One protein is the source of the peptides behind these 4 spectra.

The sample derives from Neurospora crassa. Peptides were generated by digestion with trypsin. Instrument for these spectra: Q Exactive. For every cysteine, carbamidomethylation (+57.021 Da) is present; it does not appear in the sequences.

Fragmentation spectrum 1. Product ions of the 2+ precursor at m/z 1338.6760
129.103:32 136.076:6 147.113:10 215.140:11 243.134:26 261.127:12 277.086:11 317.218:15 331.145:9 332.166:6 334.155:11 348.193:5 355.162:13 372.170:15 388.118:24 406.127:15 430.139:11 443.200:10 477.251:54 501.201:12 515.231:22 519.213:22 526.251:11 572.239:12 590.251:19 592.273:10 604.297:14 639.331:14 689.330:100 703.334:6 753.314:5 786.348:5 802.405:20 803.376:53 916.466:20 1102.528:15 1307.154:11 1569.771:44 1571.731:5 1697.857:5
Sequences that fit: {"IEEM(ox)LAYLKPEQLWINPDCGLK": "98%"}
Annotated peaks:
129.103 32 y1-H2O
136.076 6 immonium Y
147.113 10 y1
215.140 11 a2
243.134 26 b2
261.127 12 M(ox)L internal
277.086 11 EM(ox) internal
317.218 15 y3
331.145 9 CGL internal
332.166 6 M(ox)LA internal
334.155 11 ?
348.193 5 LAY internal
355.162 13 PEQ internal
372.170 15 b3
388.118 24 EEM(ox)-H2O internal
406.127 15 EEM(ox) internal
430.139 11 PDCG internal
443.200 10 ?
477.251 54 y4
501.201 12 b4-H2O
515.231 22 ?
519.213 22 b4
526.251 11 ?
572.239 12 ?
590.251 19 ?
592.273 10 y5
604.297 14 ?
639.331 14 b6-CH4SO
689.330 100 y6
703.334 6 b6
753.314 5 ?
786.348 5 y7-NH3
802.405 20 ?
803.376 53 y7
916.466 20 y8
1102.528 15 y9
1307.154 11 ?
1569.771 44 y13
1571.731 5 ?
1697.857 5 y14

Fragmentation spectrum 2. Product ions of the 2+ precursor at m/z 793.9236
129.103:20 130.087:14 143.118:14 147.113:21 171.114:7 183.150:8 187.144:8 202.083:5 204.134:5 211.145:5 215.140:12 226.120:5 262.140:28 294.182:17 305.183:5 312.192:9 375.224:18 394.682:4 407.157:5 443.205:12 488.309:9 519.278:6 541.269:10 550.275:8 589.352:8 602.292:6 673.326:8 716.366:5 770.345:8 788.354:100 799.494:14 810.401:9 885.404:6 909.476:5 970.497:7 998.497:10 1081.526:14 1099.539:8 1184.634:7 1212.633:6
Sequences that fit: {"ADRGSSVDPITLLDK": "99%"}
Annotated peaks:
129.103 20 y1-H2O
130.087 14 y1-NH3
143.118 14 ?
147.113 21 y1
171.114 7 ?
183.150 8 PI-CO internal
187.144 8 IT-CO internal
202.083 5 ?
204.134 5 ?
211.145 5 PI internal
215.140 12 IT internal
226.120 5 ?
262.140 28 y2
294.182 17 PIT-H2O internal
305.183 5 ?
312.192 9 PIT internal
375.224 18 y3
394.682 4 b8++
407.157 5 ?
443.205 12 b9++
488.309 9 y4
519.278 6 ?
541.269 10 b11-H2O++
550.275 8 b11++
589.352 8 y5
602.292 6 ?
673.326 8 b7
716.366 5 ?
770.345 8 b8-H2O
788.354 100 b8
799.494 14 y7
810.401 9 ?
885.404 6 b9
909.476 5 ?
970.497 7 a10
998.497 10 b10
1081.526 14 b11-H2O
1099.539 8 b11
1184.634 7 a12
1212.633 6 b12

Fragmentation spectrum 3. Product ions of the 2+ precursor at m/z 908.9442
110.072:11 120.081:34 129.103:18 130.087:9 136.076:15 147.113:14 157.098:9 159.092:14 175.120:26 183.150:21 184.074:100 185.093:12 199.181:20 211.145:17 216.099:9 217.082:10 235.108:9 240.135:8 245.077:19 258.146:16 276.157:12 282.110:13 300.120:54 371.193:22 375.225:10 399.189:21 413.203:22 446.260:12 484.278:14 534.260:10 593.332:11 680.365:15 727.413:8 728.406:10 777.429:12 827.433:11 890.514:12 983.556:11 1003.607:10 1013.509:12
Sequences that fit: {"LPSDVYEWFSFAVEK": "99%"}
Annotated peaks:
110.072 11 ?
120.081 34 immonium F
129.103 18 y1-H2O
130.087 9 y1-NH3
136.076 15 immonium Y
147.113 14 y1
157.098 9 ?
159.092 14 immonium W
175.120 26 ?
183.150 21 a2
184.074 100 ?
185.093 12 ?
199.181 20 ?
211.145 17 b2
216.099 9 ?
217.082 10 ?
235.108 9 ?
240.135 8 ?
245.077 19 ?
258.146 16 y2-H2O
276.157 12 y2
282.110 13 PSD-H2O internal
300.120 54 PSD internal
371.193 22 ?
375.225 10 y3
399.189 21 PSDV internal
413.203 22 b4
446.260 12 y4
484.278 14 ?
534.260 10 ?
593.332 11 y5
680.365 15 y6
727.413 8 ?
728.406 10 ?
777.429 12 ?
827.433 11 y7
890.514 12 ?
983.556 11 ?
1003.607 10 ?
1013.509 12 y8

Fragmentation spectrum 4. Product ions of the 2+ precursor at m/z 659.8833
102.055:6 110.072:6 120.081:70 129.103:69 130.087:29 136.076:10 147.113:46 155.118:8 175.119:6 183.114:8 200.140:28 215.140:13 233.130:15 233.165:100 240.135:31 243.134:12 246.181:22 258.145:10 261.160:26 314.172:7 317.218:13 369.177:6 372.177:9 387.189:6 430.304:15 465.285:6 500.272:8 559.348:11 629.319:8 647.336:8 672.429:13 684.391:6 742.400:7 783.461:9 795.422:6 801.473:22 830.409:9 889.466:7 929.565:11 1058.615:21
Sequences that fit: {"FIEKEIELAVK": "99%"}
Annotated peaks:
102.055 6 immonium E
110.072 6 ?
120.081 70 immonium F
129.103 69 y1-H2O
130.087 29 y1-NH3
136.076 10 ?
147.113 46 y1
155.118 8 ?
175.119 6 ?
183.114 8 ?
200.140 28 ?
215.140 13 IE-CO internal
233.130 15 ?
233.165 100 a2
240.135 31 EK-H2O internal
243.134 12 IE internal
246.181 22 y2
258.145 10 EK internal
261.160 26 b2
314.172 7 ELA internal
317.218 13 y3
369.177 6 EKE-H2O internal
372.177 9 EIE internal
387.189 6 EKE internal
430.304 15 y4
465.285 6 y8++
500.272 8 IEKE internal
559.348 11 y5
629.319 8 ?
647.336 8 b5
672.429 13 y6
684.391 6 ?
742.400 7 ?
783.461 9 y7-H2O
795.422 6 ?
801.473 22 y7
830.409 9 ?
889.466 7 b7
929.565 11 y8
1058.615 21 y9

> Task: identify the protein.
5-methyltetrahydropteroyltriglutamate--homocysteine S-methyltransferase (met-8, Q1K5P6).

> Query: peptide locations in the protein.
ADRGSSVDPITLLDK (172-186), LPSDVYEWFSFAVEK (346-360), FIEKEIELAVK (470-480), IEEMLAYLKPEQLWINPDCGLK (719-740).

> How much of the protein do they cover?
8%, that is 63 of 769 residues.